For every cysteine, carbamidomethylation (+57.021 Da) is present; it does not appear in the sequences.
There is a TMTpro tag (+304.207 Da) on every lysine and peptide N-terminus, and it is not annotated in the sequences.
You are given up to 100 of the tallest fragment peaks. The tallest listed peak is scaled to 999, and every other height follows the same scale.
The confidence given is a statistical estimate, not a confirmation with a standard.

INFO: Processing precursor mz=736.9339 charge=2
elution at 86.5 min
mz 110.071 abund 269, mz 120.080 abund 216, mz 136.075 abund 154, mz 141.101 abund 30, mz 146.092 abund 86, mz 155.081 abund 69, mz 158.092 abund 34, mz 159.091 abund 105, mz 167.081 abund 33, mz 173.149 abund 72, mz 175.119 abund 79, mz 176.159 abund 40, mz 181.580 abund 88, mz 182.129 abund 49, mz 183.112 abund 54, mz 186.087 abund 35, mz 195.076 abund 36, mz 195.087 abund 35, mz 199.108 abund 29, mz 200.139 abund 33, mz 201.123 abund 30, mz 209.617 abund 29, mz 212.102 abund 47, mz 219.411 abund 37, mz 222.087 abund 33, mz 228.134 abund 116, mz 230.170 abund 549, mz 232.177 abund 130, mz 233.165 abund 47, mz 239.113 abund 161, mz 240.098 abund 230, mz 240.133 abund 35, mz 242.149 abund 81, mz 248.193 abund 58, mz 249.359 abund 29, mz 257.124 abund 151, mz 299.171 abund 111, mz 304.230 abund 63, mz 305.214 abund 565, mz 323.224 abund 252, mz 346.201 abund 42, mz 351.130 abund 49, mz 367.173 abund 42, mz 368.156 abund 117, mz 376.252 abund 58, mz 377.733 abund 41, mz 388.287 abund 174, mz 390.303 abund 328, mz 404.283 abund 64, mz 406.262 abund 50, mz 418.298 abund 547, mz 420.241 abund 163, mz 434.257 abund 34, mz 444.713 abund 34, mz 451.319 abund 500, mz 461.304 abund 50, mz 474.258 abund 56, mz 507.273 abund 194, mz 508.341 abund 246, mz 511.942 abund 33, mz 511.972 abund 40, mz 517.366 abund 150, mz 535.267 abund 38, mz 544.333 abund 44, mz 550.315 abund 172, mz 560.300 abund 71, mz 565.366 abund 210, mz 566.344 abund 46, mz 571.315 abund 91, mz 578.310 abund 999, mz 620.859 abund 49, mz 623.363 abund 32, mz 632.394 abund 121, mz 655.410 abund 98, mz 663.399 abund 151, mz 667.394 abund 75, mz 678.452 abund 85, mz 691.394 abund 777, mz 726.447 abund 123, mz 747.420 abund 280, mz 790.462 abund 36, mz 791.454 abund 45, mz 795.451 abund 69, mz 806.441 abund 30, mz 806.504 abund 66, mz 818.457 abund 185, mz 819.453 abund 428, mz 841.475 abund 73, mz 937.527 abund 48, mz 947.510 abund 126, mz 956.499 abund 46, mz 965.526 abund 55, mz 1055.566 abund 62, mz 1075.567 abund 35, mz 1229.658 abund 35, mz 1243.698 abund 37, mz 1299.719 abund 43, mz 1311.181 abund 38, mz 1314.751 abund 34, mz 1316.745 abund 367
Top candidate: LVDDAFGK 99%
PTMs: only the fixed ones
Precursor mass error: +0.0 ppm
Explained intensity: 30%
Bond coverage: 7 of 7
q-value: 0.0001
Protein match: Integrator complex subunit 4 (Ints4, Q8CIM8)
Precursor neutral mass: 1471.853 Da
Stretches of unproven order: none
Explained peaks: 120.080 = immonium F, 305.214 = intact tag, 390.303 = a1, 418.298 = b1, 451.319 = y1, 508.341 = y2, 517.366 = b2, 632.394 = b3, 655.410 = y3, 726.447 = y4, 747.420 = b4, 790.462 = a5, 818.457 = b5, 841.475 = y5, 937.527 = a6, 947.510 = b6-H2O, 956.499 = y6, 965.526 = b6, 1055.566 = y7

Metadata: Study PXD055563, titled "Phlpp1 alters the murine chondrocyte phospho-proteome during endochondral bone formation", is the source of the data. The sample derives from Mus musculus. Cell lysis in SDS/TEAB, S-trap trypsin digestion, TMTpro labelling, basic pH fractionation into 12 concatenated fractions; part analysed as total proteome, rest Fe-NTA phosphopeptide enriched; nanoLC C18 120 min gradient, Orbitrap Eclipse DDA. Sample conditions: material: chondrocytes; extract: total protein (unenriched); fraction: 07. Digest: trypsin.